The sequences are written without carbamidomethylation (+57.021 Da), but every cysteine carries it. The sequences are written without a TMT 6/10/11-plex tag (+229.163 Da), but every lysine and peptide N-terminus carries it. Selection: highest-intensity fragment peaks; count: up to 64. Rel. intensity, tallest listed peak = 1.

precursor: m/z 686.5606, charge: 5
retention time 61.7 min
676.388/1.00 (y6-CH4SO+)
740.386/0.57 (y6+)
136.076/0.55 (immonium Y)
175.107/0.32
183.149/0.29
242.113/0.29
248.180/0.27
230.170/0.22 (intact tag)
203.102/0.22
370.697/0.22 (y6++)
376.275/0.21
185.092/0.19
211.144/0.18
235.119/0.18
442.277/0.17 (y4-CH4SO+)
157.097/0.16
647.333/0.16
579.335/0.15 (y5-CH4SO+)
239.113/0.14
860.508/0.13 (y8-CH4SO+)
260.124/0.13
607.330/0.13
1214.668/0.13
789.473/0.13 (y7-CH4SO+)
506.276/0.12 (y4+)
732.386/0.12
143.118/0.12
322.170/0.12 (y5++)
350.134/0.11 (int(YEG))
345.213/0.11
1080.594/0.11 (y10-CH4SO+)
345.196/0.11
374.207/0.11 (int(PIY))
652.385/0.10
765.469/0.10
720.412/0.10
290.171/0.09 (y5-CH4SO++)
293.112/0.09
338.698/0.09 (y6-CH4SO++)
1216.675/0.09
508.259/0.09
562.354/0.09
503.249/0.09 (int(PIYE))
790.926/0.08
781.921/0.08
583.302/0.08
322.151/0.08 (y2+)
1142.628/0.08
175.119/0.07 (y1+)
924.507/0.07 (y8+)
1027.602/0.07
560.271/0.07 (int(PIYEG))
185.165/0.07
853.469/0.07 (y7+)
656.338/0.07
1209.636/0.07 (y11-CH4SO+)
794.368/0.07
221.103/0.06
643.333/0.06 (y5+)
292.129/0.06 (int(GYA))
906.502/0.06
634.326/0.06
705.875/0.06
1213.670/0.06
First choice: TTGIVLDSGDGVTHTVPIYEGYALPHAIM(ox)R
Confidence: tentative, 60%
Observed mass: 3427.767 Da

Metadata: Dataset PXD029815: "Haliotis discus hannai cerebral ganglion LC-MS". Material from Haliotis discus hannai was analysed. Ganglia lysed in urea/SDS buffer, trypsin digested, desalted, TMT 10-plex labelled, high-pH C18 fractionated into 10 fractions; EASY-nLC 1200 with Q Exactive HF-X, positive DDA, top-40 HCD. The digestion used trypsin. Fragmentation by HCD.